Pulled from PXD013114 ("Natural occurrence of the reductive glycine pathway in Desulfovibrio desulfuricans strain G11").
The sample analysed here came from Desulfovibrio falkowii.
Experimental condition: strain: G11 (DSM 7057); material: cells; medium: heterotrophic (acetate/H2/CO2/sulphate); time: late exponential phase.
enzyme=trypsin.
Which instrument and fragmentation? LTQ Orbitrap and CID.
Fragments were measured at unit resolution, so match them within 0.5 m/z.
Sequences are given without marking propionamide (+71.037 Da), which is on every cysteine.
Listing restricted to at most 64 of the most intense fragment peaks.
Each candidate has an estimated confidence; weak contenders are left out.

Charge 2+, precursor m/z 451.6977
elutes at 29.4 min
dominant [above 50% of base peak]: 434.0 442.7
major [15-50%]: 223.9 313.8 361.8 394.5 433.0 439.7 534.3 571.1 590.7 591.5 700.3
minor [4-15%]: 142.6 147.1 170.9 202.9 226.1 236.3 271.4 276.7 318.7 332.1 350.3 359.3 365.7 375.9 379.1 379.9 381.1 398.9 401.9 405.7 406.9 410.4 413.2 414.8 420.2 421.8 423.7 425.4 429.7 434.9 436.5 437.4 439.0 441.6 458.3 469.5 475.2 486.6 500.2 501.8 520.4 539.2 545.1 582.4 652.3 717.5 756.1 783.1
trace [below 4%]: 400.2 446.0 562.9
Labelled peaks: y_1+ 147.1 | y_4+ 571.1 | y_5+ 700.3 | y_6++ 394.5 | b_2+ 202.9 | b_3+ 332.1 | b_6+ 756.1 | b_3-H2O+ 313.8 | parent-H2O++ 442.7
Candidate: DSEYNFK
Assignment confidence: 80%
Alternatives: none
Measured neutral mass: 901.381 Da